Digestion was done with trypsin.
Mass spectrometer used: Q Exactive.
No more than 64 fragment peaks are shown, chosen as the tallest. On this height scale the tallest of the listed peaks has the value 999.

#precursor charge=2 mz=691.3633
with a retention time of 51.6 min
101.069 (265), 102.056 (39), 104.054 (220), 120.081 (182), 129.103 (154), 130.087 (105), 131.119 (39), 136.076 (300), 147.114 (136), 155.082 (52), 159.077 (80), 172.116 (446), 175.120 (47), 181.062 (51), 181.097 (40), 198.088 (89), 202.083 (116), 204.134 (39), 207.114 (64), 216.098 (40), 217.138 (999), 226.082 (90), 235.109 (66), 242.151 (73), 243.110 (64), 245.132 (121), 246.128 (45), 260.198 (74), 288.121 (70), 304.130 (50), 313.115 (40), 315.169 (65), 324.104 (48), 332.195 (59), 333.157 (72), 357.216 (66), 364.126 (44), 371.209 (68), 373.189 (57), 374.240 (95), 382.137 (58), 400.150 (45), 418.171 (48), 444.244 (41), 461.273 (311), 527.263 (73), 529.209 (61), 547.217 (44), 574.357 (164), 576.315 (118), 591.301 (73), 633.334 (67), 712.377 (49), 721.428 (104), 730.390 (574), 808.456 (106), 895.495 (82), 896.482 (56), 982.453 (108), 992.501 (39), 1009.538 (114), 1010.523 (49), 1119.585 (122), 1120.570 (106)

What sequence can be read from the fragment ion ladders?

A precursor at m/z 691.3633 with charge 2+ means a neutral mass of 1380.712 Da.

y series from the C-terminal end, starting value H2O + H+ (19.018):
y1 147.114: +128.096 = K
y2 260.198: +113.084 = L/I
y3 374.240: +114.042 = N
y4 461.273: +87.033 = S
y5 574.357: +113.084 = L/I
y6 721.428: +147.071 = F
y7 808.456: +87.028 = S
y8 895.495: +87.039 = S
y9 1009.538: +114.043 = N
From the last y ion to the intact peptide (MH+): 372.18 = a gap (residues unknown)

b-ion series, N-terminus onward, starting at 1.007 (a proton):
b2 245.132: +244.125 = a gap that could be F + P, or L/I + M
b3 373.189: +128.057 = Q

These steps get as far as [244.125 Da]QNSSFLSNLK, leaving the gaps open. Read L as L or I.

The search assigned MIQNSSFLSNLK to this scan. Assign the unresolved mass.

244.125: MI, 244.125 by calculation
The peptide's calculated mass is 1380.707 Da.

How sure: secure, 99%
Explained peaks: imm. M = 104.054, imm. F = 120.081, y1-H2O = 129.103, y1-NH3 = 130.087, y1 = 147.114, int. NS = 202.083, int. SF-CO = 207.114, a2 = 217.138, int. SF = 235.109, int. IQ = 242.151, int. QN = 243.110, b2 = 245.132, y2 = 260.198, int. LSN = 315.169, y3-NH3 = 357.216, b3 = 373.189, y3 = 374.240, y4-NH3 = 444.244, y4 = 461.273, y5 = 574.357, y6 = 721.428, y7 = 808.456, y8 = 895.495, y9-NH3 = 992.501, y9 = 1009.538, y10-H2O = 1119.585, y10-NH3 = 1120.570
Apparently also in the isolation window: GGTYC(+57.02)IPGPFGAGK [z=2] - y2 = 204.134, b3 = 216.098, y4 = 332.195, y6 = 576.315, y7 = 633.334, y8 = 730.390